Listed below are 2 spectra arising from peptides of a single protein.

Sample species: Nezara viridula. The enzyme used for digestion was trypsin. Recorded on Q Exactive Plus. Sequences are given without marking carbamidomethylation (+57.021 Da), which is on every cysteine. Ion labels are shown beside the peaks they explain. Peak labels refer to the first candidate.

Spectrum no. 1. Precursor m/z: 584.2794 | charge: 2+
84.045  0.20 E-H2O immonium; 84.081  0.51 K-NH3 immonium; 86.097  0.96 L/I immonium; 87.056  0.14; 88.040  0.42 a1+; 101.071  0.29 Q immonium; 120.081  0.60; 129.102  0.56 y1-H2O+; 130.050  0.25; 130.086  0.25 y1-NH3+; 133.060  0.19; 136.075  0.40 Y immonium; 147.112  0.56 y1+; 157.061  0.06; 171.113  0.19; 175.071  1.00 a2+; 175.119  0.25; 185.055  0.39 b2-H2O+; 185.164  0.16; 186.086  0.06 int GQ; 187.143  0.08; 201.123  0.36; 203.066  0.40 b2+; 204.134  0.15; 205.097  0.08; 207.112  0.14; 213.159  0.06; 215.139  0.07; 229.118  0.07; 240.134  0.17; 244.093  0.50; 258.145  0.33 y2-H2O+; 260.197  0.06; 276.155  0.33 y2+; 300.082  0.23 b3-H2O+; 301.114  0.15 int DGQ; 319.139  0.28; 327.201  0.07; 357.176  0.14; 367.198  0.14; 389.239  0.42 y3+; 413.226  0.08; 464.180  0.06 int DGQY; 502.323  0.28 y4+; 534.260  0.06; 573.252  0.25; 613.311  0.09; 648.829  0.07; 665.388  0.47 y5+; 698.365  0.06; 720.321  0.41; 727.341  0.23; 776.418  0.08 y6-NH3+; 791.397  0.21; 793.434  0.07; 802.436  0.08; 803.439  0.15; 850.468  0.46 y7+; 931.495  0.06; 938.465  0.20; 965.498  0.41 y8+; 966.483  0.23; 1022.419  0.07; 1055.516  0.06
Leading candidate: DSDGQYLLEK
Estimated confidence: confident, 99%

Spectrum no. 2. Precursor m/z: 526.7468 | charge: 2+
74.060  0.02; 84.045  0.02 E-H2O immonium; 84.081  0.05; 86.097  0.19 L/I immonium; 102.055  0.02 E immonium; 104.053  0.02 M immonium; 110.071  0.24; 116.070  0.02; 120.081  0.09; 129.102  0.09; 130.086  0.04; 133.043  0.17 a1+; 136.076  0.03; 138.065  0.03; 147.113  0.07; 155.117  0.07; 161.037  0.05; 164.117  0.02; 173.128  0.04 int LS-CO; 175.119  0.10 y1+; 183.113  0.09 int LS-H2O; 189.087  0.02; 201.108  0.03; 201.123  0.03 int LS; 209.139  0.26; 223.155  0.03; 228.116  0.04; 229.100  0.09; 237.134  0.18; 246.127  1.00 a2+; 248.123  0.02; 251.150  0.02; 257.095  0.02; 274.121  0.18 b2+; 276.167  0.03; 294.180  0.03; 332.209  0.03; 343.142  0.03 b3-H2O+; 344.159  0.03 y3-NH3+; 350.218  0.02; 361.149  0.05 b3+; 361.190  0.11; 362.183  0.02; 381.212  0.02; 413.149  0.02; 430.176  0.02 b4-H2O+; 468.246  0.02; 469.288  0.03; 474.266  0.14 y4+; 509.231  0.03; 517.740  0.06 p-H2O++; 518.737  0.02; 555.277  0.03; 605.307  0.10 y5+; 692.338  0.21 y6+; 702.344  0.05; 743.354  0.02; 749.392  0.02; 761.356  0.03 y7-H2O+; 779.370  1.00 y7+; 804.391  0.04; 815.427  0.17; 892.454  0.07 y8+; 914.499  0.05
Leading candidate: CLSSMIGER
Estimated confidence: confident, 99%

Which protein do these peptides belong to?
6-phosphogluconate dehydrogenase, decarboxylating (NEZAVI_LOCUS5388, A0A9P0ECU4).

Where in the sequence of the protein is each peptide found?
DSDGQYLLEK (244-253), CLSSMIGER (289-297).

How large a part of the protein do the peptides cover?
Sequence coverage is 4% (19 of 483 residues).